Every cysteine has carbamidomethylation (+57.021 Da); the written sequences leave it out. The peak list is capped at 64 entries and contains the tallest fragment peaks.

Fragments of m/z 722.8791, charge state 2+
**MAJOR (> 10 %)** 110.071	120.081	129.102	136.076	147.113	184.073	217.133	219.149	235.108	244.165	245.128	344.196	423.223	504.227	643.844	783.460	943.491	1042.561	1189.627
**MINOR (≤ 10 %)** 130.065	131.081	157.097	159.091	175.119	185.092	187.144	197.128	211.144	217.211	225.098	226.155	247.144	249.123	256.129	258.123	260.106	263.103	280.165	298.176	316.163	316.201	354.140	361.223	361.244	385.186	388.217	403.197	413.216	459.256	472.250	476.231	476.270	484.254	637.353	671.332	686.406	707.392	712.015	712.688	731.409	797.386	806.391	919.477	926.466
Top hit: SAPFVCPPLDTIK, very high, 99%
PTMs: only the fixed ones
Chemical formula: C66H105N15O19S
Monoisotopic mass: 1443.7432 Da
Share of listed intensity explained: 70%
Specificity: one end was not made by the enzyme
Residues whose order the peaks leave open: S1-A2, P8-L9, T11-I12
Assigned peaks: 147.11: y1 +K, 361.24: y3 +TI, 476.27: y4 +D, 686.41: y6 +PL, 783.46: y7 +P, 943.49: y8 +C, 472.25: y8²⁺, 1042.56: y9 +V, 1189.63: y10 +F, 643.84: y11²⁺ +P, 256.13: b3 +SAP, 403.20: b4 +F, 129.10: y1-H2O, 926.47: y8-NH3, 385.19: b4-H2O, 484.25: b5-H2O, 131.08: a2, 211.14: int. PL, 217.13: int. PF-CO, 219.15: int. FV-CO, 245.13: int. PF, 247.14: int. FV, 260.11: int. VC, 316.16: int. APF, 344.20: int. PFV, 423.22: int. PPLD, 504.23: int. PFVC, 637.35: int. PPLDTI, 120.08: Imm-F

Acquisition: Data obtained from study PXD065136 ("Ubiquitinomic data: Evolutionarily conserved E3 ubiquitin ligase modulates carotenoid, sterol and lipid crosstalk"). Sample: Phaffia rhodozyma. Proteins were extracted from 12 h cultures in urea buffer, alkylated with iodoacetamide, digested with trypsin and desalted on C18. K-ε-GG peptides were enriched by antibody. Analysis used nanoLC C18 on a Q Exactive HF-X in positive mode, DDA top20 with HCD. Experimental condition: strain: CBS 6938; material: cells; time: 12 h culture; extract: K-ε-GG ubiquitin remnant peptide enrichment. enzyme=trypsin. Mass spectrometer: Q Exactive HF-X. Fragmentation method: HCD.